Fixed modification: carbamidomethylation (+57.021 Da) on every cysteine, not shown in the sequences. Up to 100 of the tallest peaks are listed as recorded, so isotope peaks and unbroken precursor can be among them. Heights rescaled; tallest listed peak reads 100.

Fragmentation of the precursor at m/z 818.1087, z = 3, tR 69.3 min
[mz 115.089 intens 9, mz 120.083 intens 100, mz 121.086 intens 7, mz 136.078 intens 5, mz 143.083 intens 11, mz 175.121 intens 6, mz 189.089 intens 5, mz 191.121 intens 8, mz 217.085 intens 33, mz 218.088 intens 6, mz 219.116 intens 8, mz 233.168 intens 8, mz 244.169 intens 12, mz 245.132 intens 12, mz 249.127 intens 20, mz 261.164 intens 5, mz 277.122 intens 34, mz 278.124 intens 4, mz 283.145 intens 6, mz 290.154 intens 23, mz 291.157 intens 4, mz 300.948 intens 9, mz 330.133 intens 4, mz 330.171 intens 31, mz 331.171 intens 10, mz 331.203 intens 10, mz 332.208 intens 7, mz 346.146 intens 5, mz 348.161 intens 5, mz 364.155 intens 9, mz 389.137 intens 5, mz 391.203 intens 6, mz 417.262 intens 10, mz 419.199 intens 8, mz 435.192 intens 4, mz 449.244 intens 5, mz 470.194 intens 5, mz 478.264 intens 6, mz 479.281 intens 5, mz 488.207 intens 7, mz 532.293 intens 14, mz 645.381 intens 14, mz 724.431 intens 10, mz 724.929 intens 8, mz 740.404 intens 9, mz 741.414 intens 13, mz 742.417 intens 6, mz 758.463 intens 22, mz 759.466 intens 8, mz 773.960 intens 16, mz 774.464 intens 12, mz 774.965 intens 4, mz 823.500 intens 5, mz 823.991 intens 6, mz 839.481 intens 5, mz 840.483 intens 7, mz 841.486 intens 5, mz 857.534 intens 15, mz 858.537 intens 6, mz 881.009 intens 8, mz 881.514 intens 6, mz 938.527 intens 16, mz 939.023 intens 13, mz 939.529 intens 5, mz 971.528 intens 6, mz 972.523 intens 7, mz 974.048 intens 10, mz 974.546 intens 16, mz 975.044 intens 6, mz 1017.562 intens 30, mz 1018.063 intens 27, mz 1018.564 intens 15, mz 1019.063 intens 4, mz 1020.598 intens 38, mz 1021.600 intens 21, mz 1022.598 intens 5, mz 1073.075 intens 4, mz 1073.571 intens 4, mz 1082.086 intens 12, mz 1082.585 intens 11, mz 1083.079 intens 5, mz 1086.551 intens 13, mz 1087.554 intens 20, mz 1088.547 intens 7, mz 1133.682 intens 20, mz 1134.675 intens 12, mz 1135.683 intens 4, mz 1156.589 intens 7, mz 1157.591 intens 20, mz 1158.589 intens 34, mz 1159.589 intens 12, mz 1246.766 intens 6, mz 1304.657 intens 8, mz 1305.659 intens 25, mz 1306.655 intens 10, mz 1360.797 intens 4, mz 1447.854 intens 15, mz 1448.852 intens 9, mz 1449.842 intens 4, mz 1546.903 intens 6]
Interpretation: AAFESADDVVSNLIYVLIDNKR (very high, 99%)
PTMs: none
Monoisotopic mass: 2451.2646 Da
Matched intensity: 65%
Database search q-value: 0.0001
Protein's organism: Brochothrix thermosphacta
Residues the ladder does not order: N20-K21
Fragment ions:
m/z 115.089: a2
m/z 120.083: F immonium
m/z 121.086: F immonium isotope
m/z 136.078: Y immonium
m/z 143.083: b2
m/z 175.121: y1
m/z 191.121: int(AF-CO)
m/z 219.116: int(AF)
m/z 249.127: int(FE-CO)
m/z 277.122: int(FE)
m/z 278.124: int(FE) isotope
m/z 290.154: b3
m/z 291.157: b3 isotope
m/z 330.133: int(DDV)
m/z 346.146: int(FES-H2O)
m/z 348.161: int(AFE)
m/z 364.155: int(FES)
m/z 389.137: int(SADD)
m/z 391.203: a4
m/z 417.262: y3
m/z 419.199: b4
m/z 435.192: int(AFES)
m/z 532.293: y4
m/z 645.381: y5
m/z 724.431: y12++
m/z 724.929: y12++ isotope
m/z 758.463: y6
m/z 759.466: y6 isotope
m/z 773.960: y13++
m/z 774.464: y13++ isotope
m/z 774.965: y13++ 2nd isotope
m/z 823.500: y14++
m/z 857.534: y7
m/z 858.537: y7 isotope
m/z 881.009: y15++
m/z 881.514: y15++ isotope
m/z 938.527: y16++
m/z 939.023: y16++ isotope
m/z 939.529: y16++ 2nd isotope
m/z 974.048: y17++
m/z 974.546: y17++ isotope
m/z 975.044: y17++ 2nd isotope
m/z 1017.562: y18++
m/z 1018.063: y18++ isotope
m/z 1018.564: y18++ 2nd isotope
m/z 1019.063: y18++ 3rd isotope
m/z 1020.598: y8
m/z 1021.600: y8 isotope
m/z 1022.598: y8 2nd isotope
m/z 1073.075: y19-H2O++
m/z 1073.571: y19-H2O++ isotope
m/z 1082.086: y19++
m/z 1082.585: y19++ isotope
m/z 1083.079: y19++ 2nd isotope
m/z 1133.682: y9
m/z 1134.675: y9 isotope
m/z 1135.683: y9 2nd isotope
m/z 1246.766: y10
m/z 1360.797: y11
m/z 1447.854: y12
m/z 1448.852: y12 isotope
m/z 1546.903: y13
Probably co-isolated: TDLFADMVYVFSPK/2 at m/z 816.92, with b2 217.085, y2 244.169, b3 330.171, y3 331.203, y6 740.404, y7 839.481, y10 1156.589

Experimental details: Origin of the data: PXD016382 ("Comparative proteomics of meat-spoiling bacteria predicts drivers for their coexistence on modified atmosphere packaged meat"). Sample details: material: bacterial cells; medium: meat simulation medium; time: exponential growth phase. Proteolysis: trypsin. Fragmentation: HCD; instrument: Q Exactive HF-X.